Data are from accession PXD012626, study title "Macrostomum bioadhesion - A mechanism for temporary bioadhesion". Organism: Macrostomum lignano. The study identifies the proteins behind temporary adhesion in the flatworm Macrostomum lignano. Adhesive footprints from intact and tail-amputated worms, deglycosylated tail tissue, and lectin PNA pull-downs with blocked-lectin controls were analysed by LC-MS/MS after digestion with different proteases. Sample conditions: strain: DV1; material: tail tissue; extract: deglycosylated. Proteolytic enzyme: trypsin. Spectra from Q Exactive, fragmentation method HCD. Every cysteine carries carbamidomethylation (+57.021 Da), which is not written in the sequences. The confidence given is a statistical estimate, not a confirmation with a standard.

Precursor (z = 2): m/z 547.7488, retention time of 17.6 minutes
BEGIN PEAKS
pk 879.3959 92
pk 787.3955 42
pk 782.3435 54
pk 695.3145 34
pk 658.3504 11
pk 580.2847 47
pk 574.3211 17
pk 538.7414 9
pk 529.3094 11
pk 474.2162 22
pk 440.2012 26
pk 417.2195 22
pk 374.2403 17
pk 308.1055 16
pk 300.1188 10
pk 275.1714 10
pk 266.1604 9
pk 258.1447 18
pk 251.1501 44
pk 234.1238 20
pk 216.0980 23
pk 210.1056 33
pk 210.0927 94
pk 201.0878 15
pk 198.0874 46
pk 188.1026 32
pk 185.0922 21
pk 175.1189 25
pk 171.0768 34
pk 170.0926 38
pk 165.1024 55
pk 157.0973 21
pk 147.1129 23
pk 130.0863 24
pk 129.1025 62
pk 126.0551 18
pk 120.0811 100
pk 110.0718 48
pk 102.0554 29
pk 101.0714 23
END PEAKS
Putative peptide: QSPSDYNGAR
Chance of being right: 0.99
Modifications: none
Molecular formula: C44H67N15O18
Share of listed intensity explained: 34%
Cleavages seen: 6 of 9
Residues the ladder does not order: Q1-S2, N7-A9
Assigned peaks: 101.07: a1, 175.12: y1, 188.10: a2, 198.09: b2-H2O, 216.10: b2, 300.12: PSD internal, 417.22: y4, 440.20: y8^2, 538.74: precursor-H2O^2, 580.28: y5, 695.31: y6, 782.34: y7, 879.40: y8